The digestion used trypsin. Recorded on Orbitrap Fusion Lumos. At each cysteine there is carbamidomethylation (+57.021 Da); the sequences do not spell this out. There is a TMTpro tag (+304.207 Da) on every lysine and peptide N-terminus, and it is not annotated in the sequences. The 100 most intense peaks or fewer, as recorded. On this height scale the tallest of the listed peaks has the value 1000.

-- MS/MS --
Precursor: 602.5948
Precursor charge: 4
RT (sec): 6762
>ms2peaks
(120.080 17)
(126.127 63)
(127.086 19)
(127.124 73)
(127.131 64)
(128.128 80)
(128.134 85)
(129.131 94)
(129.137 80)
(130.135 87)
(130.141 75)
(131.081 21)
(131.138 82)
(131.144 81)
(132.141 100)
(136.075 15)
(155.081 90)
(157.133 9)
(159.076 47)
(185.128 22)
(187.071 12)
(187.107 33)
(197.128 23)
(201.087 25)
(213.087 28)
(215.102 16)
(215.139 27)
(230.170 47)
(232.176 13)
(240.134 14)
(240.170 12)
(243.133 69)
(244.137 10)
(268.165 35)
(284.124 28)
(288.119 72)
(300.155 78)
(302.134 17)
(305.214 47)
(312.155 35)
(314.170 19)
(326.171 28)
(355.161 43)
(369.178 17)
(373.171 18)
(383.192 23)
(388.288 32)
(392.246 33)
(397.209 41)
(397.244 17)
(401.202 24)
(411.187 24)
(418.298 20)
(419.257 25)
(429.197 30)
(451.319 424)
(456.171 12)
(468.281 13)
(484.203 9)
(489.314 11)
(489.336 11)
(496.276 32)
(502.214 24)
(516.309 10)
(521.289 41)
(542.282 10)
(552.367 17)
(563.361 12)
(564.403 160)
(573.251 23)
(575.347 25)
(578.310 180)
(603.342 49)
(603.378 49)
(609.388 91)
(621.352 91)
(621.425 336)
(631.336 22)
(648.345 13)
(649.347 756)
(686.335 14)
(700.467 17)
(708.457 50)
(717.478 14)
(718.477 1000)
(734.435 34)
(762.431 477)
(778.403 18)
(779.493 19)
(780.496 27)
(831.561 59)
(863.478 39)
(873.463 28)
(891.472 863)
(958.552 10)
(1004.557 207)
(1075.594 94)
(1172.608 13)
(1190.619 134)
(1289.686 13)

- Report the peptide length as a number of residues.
  Its length is 18 residues.

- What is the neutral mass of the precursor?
  2406.350 Da, from (m/z − 1.00728) × 4.

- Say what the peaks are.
  451.319 (y1+ +K), 564.403 (y2+ +L), 621.425 (y3+ +G), 718.477 (y4+ +P), 831.561 (y5+ +L), 392.246 (b1+ +S), 521.289 (b2+ +E), 578.310 (b3+ +G), 649.347 (b4+ +A), 762.431 (b5+ +L), 891.472 (b6+ +E), 1004.557 (b7+ +L), 1075.594 (b8+ +A), 1190.619 (b9+ +D), 1289.686 (b10+ +V), 700.467 (y4-H2O+), 631.336 (b4-H2O+), 873.463 (b6-H2O+), 1172.608 (b9-H2O+), 621.352 (a4+), 734.435 (a5+), 863.478 (a6+), 127.086 (internal PG-CO), 131.081 (internal SA-CO), 155.081 (internal PG), 157.133 (internal AL-CO), 159.076 (internal SA), 185.128 (internal AL), 187.071 (internal EG), 187.107 (internal VS), 201.087 (internal AE), 215.102 (internal DV), 215.139 (internal LE-CO), 243.133 (internal LE), 268.165 (internal LPG), 284.124 (internal DVS-H2O), 288.119 (internal SAE), 300.155 (internal LAD), 302.134 (internal DVS), 314.170 (internal ALE), 373.171 (internal ADVS), 397.209 (internal ELPG), 401.202 (internal SAEL), 429.197 (internal ELAD), 305.214 (intact tag), 126.127 (tag reporter), 127.124 (tag reporter), 127.131 (tag reporter), 128.128 (tag reporter), 128.134 (tag reporter), 129.131 (tag reporter), 129.137 (tag reporter), 130.135 (tag reporter), 130.141 (tag reporter), 131.138 (tag reporter), 131.144 (tag reporter), 132.141 (tag reporter), 244.137 (internal LE isotope)

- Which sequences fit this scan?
  SEGALELADVSAELPGLK [near certain, 99%]

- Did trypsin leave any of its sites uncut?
  None were missed.

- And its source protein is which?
  RNA cytosine C(5)-methyltransferase NSUN2 (Nsun2, Q1HFZ0), residues 339 to 356.

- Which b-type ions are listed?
  b1, b2, b3, b4, b5, b6, b7, b8, b9 and b10.

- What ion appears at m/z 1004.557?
  Peak at m/z 1004.557, assigned b7+: the first 7 residues (SEGALEL), charge 1+.